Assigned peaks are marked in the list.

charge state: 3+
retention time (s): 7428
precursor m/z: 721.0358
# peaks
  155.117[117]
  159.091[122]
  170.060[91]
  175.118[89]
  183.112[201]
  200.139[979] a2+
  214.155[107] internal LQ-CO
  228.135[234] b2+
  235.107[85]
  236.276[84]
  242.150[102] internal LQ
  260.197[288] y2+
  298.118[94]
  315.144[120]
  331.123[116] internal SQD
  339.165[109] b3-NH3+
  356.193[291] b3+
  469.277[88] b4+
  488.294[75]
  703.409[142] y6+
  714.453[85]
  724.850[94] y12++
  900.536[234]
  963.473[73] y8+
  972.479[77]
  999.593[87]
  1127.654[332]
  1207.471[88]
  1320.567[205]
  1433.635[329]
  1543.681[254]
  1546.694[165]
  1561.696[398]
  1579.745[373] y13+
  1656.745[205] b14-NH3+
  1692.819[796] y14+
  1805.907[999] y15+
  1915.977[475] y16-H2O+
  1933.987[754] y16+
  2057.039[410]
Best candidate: NLQLLMDRVDEMSQDIIK
Match probability: 90%
Calculated mass: 2160.0919 Da
Mass error: -2.9 ppm
Bonds covered: 8 of 17
Order taken from the database: N1-L2, D7-D10, E11-M12, S13-I16, I17-K18

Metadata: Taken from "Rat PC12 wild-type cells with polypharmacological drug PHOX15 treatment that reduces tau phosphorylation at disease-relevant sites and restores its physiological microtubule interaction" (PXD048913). The sample was sourced from Rattus norvegicus. The peptides result from digestion with trypsin. Acquisition instrument: Q Exactive.